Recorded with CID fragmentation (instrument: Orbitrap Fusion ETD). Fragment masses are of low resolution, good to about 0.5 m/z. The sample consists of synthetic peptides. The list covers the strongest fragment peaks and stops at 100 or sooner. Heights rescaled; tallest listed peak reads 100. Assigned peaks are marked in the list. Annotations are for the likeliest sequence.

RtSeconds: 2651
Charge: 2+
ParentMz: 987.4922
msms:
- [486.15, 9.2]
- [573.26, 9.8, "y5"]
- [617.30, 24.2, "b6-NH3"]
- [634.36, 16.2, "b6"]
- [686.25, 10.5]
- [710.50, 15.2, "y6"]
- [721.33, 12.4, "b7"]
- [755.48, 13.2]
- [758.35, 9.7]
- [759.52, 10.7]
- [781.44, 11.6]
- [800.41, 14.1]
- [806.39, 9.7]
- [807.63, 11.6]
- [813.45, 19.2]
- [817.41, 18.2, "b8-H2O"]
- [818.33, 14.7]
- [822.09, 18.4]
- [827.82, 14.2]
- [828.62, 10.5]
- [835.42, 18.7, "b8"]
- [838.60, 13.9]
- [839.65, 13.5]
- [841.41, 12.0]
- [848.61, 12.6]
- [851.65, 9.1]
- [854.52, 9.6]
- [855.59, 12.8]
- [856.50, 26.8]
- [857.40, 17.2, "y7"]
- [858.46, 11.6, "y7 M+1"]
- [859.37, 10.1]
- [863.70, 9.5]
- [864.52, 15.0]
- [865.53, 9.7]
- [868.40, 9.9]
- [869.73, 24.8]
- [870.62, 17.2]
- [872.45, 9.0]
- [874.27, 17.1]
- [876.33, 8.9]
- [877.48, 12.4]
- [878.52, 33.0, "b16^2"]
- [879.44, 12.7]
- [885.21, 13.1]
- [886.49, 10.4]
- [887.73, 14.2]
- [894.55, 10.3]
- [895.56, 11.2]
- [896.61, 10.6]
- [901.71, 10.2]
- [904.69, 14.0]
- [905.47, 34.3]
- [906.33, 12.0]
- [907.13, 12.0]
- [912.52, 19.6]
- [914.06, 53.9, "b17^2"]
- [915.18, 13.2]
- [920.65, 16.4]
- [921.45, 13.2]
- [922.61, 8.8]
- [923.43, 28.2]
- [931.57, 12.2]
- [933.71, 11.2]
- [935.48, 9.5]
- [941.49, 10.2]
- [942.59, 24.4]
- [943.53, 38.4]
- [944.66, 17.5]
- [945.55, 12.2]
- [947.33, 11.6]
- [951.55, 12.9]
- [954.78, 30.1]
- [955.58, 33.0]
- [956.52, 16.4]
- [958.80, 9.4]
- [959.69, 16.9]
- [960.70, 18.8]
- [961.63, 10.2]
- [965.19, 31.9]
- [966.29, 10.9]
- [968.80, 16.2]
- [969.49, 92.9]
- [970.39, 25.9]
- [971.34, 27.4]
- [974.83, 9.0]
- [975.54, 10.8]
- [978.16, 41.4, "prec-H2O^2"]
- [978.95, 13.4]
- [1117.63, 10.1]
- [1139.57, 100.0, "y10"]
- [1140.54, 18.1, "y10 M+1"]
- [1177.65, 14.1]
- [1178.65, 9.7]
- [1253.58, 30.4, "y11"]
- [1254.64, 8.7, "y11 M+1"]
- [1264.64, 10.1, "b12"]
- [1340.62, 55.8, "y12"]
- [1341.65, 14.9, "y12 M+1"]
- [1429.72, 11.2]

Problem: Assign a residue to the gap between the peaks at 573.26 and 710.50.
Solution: Between the peaks lies a gap of 137.24, matching histidine (H), for which the residue mass is 137.06.

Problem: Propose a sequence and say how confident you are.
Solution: GYVSNISNPANFHIQLAE, 0.99